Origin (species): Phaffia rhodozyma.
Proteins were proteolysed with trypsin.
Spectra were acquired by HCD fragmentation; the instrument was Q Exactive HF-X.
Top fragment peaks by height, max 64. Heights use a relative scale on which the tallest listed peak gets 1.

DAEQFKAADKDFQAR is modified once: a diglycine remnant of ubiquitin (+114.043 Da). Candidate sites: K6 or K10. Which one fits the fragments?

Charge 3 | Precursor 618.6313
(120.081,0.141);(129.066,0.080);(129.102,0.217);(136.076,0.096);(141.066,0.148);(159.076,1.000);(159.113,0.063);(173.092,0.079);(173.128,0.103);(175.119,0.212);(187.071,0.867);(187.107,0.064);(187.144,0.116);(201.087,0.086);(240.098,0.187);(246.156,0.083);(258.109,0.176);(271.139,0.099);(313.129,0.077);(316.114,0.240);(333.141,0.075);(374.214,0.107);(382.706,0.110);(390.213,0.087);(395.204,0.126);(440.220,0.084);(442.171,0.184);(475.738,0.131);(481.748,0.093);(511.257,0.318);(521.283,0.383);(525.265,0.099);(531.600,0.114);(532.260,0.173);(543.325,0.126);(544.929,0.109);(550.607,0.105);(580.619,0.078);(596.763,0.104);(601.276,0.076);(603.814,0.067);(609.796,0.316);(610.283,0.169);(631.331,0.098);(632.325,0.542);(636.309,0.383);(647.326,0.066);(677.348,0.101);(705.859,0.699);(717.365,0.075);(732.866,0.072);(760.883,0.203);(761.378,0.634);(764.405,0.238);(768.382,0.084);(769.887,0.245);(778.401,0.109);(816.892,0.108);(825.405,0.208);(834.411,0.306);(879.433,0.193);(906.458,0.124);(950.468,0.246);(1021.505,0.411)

The site is K6, and the peptide is written DAEQFK[GG]AADKDFQAR. y9++ at 511.257, y8 at 950.468 and y9 at 1021.505 will fit K6 but will not fit K10.

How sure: confident
Assignments: 159.08 [a2]; 187.07 [b2]; 705.86 [y11++]; 761.38 [y12-NH3++]; 632.33 [y10++]; 1021.51 [y9]; 521.28 [y4]; 636.31 [y5]; 511.26 [y9++]; 609.80 [b10++]; 834.41 [y13++]; 950.47 [y8]; 769.89 [y12++]; 316.11 [b3]; 764.41 [y6]; 175.12 [y1]; 825.41 [y13-H2O++]; 760.88 [y12-H2O++]; 879.43 [y7]; 240.10 [internal-EQ-H2O]; 258.11 [internal-EQ]; 120.08 [immonium F]; 475.74 [y8++]; 382.71 [y6++]; 374.21 [y3]; 390.21 [internal-FK[GG]]; 201.09 [internal-AE]; 440.22 [y7++]; 246.16 [y2]; 173.09 [internal-AE-CO]; 601.28 [b10-NH3++]